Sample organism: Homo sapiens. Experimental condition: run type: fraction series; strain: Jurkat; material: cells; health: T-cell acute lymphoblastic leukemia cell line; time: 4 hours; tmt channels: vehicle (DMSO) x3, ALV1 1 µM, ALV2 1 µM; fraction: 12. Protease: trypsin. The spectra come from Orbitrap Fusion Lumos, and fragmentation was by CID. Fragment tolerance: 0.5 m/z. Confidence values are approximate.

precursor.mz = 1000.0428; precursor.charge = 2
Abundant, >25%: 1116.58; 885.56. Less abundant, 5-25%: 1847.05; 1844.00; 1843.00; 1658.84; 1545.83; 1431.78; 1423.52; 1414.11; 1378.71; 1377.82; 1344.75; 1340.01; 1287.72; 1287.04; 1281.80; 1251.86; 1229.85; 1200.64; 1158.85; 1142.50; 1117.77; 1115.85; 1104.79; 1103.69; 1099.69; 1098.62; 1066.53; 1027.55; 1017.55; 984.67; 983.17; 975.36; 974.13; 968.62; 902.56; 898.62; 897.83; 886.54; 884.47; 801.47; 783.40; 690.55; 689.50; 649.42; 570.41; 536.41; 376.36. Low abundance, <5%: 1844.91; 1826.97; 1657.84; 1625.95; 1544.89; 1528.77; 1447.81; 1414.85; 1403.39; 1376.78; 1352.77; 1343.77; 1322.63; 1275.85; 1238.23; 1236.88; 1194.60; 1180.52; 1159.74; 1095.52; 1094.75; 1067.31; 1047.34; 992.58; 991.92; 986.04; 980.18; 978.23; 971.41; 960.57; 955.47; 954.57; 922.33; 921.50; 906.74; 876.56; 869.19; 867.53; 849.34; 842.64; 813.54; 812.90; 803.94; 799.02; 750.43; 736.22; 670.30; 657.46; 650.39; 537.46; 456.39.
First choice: (tmt)-LLNSGGAMEFTIC(cam)K(tmt) - 0.90
Mods: a TMT 6/10/11-plex tag on the N-terminus, carbamidomethylation on C13 and a TMT 6/10/11-plex tag on K14
Precursor mass error: +1.3 ppm
Intensity explained: 8%
Protein match: Caspase recruitment domain-containing protein 11 (CARD11, Q9BXL7)
Stretches of unproven order: L1-L2, G5-A7, M8-E9
Explained peaks: y5 = 897.83, y2 = 536.41, b3 = 570.41, y1 = 376.36, y3 = 649.42, y4 = 750.43, b4 = 657.46, b2 = 456.39, b7 = 842.64